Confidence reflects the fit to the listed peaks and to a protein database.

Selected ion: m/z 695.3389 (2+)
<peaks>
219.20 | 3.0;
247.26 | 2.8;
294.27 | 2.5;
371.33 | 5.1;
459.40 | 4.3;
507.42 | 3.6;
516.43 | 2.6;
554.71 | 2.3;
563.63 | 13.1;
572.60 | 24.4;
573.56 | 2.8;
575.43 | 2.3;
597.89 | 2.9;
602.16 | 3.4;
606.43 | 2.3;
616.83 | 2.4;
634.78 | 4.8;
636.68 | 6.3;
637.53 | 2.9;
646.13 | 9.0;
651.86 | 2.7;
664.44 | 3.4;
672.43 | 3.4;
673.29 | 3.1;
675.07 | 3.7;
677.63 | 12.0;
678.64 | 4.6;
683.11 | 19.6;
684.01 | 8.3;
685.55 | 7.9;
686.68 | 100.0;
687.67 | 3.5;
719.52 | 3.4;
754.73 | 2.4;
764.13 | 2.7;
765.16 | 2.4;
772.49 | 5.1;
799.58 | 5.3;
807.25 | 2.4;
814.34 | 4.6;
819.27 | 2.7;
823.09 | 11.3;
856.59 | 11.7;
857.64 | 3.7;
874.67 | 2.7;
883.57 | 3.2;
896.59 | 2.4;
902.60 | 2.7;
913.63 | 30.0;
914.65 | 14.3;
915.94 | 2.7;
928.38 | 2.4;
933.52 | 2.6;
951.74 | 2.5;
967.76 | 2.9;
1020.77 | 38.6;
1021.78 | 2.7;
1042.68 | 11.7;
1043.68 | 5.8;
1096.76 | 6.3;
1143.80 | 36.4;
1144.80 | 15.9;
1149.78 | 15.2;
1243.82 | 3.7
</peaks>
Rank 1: VFTEGGYENVFK, probability 0.99
Mods: none; Formula: C65H92N14O20; Calculated mass: 1388.6612 Da; Mass error: +1.4 ppm; Backbone bonds with an ion: 9 of 11; Residues the ladder does not order: Y7-E8, N9-V10
Annotated peaks: b(2) 247.26, y(2) 294.27, b(4)-H2O 459.40, y(4) 507.42, b(5)-H2O 516.43, y(10)-H2O²⁺ 563.63, y(10)²⁺ 572.60, y(11)²⁺ 646.13, precursor-H2O²⁺ 686.68, y(6) 799.58, y(7) 856.59, y(7) 13C 857.64, b(8) 883.57, y(8)-NH3 896.59, y(8) 913.63, y(8) 13C 914.65, y(9) 1042.68, y(9) 13C 1043.68, b(10) 1096.76, y(10) 1143.80, y(10) 13C 1144.80, b(11) 1243.82

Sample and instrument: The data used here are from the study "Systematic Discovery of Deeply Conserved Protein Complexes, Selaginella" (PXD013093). Sample: Selaginella moellendorffii. The sample: run type: fraction series; material: green tissue; extract: native protein extract, size exclusion chromatography; fraction: SEC fraction 23. Digestion: trypsin. The peptides were measured on Orbitrap Fusion Lumos. Fragments were measured at unit resolution, so match them within 0.5 m/z.